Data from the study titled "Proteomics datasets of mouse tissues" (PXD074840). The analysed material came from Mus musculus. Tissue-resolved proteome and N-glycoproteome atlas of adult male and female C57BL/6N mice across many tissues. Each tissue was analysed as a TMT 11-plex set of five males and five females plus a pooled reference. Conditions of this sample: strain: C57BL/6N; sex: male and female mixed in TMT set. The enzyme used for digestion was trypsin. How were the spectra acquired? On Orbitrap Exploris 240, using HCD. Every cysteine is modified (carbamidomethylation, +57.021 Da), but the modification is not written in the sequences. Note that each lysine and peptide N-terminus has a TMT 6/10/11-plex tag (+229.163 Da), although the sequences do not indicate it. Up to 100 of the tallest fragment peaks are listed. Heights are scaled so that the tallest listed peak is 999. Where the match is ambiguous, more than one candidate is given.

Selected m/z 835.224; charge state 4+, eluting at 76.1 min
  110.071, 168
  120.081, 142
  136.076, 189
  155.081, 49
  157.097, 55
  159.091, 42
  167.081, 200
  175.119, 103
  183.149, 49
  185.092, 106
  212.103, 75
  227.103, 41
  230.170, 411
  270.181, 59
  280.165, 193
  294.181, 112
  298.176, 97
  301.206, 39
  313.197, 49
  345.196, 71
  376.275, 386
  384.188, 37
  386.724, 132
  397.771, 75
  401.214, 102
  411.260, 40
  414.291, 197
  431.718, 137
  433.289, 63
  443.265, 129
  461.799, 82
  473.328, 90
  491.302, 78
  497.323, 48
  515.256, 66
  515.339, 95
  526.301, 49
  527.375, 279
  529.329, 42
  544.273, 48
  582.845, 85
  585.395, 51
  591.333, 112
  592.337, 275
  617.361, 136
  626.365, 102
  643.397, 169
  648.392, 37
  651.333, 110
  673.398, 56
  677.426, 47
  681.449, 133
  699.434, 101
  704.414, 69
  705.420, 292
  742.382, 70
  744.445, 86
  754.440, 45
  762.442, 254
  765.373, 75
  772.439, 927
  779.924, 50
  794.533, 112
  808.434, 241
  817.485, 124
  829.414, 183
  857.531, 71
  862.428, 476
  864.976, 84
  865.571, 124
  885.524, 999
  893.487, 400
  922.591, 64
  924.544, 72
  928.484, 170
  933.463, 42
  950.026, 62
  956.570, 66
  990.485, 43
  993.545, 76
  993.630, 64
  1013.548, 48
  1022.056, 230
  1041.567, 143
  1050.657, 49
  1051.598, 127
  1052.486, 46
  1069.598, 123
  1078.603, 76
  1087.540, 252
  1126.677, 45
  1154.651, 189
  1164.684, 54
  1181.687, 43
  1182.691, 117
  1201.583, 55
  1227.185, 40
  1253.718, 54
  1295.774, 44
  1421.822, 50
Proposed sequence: AITQELPSLLGSIGLGKNPGAPNCDK, probability 99%
Mods: only the fixed ones
Intensity explained: 57%
Backbone bonds with an ion: 23 of 25
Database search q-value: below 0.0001
Source protein: Sarcalumenin (Srl, Q7TQ48)
Species: Mus musculus
Residues the ladder does not order: P7-L9
Ions assigned: 376.275 is y1 +K | 491.302 is y2 +D | 651.333 is y3 +C | 765.373 is y4 +N | 862.428 is y5 +P | 431.718 is y5^2 | 933.463 is y6 +A | 990.485 is y7 +G | 1087.540 is y8 +P | 544.273 is y8^2 | 1201.583 is y9 +N | 779.924 is y10^2 +K | 808.434 is y11^2 +G | 864.976 is y12^2 +L | 893.487 is y13^2 +G | 950.026 is y14^2 +I | 993.545 is y15^2 +S | 1022.056 is y16^2 +G | 1078.603 is y17^2 +L | 1227.185 is y20^2 +PSL | 301.206 is b1 +A | 414.291 is b2 +I | 515.339 is b3 +T | 643.397 is b4 +Q | 772.439 is b5 +E | 885.524 is b6 +L | 1182.691 is b9 +PSL | 1295.774 is b10 +L | 1013.548 is y16-17^2 | 497.323 is b3-18 | 626.365 is b4-17 | 1051.598 is b8-18 | 1164.684 is b9-18 | 1421.822 is b12-18 | 744.445 is a5 | 857.531 is a6 | 155.081 is int. PG | 157.097 is int. PS-28 | 167.081 is int. PS-18 | 185.092 is int. PS | 212.103 is int. NP | 280.165 is int. LPS-18 | 298.176 is int. LPS | 411.260 is int. LPSL | 529.329 is int. GKN | 585.395 is int. GLGK | 230.170 is whole tag
Probably mixed in: IAIPGLAGAGNSVLLVSNLNPER, charge 3, m/z 835.48; its peaks: 175.119 is y1 | 401.214 is y3 | 515.256 is y4 | 527.375 is b3 | 681.449 is b5 | 742.382 is y6 | 794.533 is b6 | 829.414 is y7 | 865.571 is b7 | 922.591 is b8 | 928.484 is y8 | 993.630 is b9 | 1041.567 is y9 | 1050.657 is b10 | 1154.651 is y10 | 1253.718 is y11